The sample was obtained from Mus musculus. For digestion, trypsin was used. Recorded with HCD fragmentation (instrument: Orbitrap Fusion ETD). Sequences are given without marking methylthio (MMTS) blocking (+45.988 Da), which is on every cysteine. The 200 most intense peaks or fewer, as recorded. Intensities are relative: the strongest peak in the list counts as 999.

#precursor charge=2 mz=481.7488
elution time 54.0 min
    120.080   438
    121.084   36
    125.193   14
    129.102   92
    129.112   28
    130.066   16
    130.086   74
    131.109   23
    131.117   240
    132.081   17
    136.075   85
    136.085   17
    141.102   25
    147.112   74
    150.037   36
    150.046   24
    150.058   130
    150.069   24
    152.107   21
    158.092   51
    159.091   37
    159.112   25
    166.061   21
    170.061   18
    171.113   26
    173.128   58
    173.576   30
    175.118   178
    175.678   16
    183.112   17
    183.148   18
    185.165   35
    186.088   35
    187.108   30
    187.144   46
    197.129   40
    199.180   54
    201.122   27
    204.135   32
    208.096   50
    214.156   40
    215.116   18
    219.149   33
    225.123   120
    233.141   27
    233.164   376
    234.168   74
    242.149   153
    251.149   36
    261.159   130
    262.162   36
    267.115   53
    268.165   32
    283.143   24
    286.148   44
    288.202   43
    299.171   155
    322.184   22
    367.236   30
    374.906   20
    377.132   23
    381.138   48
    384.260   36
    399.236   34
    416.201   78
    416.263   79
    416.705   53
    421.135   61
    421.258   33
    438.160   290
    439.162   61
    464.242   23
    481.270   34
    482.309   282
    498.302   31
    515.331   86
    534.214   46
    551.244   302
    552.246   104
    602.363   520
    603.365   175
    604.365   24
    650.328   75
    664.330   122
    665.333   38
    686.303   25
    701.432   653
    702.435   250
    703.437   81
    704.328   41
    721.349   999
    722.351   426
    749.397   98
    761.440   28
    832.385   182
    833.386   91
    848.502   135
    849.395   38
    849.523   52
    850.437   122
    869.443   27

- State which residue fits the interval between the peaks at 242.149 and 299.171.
  The distance between the peaks is 57.022, which fits the residue mass of glycine (G), 57.021.

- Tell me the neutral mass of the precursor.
  Neutral mass: 961.483 Da; formula: (m/z − 1.00728) × 2.

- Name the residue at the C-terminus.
  R (arginine).

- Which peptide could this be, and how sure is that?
  LQGLLGCGR, 99%

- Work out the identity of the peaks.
  y7 at 721.349 | y7 M+1 at 722.351 | y5 at 551.244 | y4 at 438.160 | y8-NH3 at 832.385 | y1 at 175.118 | b3 at 299.171 | b2 at 242.149 | y6 at 664.330 | b2-NH3 at 225.123 | y5 M+1 at 552.246 | y8-NH3 M+1 at 833.386 | y4-NH3 at 421.135 | y4 M+1 at 439.162 | y1-NH3 at 158.092 | y3 at 381.138 | y5-NH3 at 534.214 | y7-NH3 at 704.328 | a2 at 214.156 | y6 M+1 at 665.333 | internal LGCG at 377.132 | y2-NH3 at 215.116
Probably mixed in: LTVNDFVR [z=2] - y3 at 421.258 | y5 at 650.328 | y6 at 749.397 | y7 at 850.437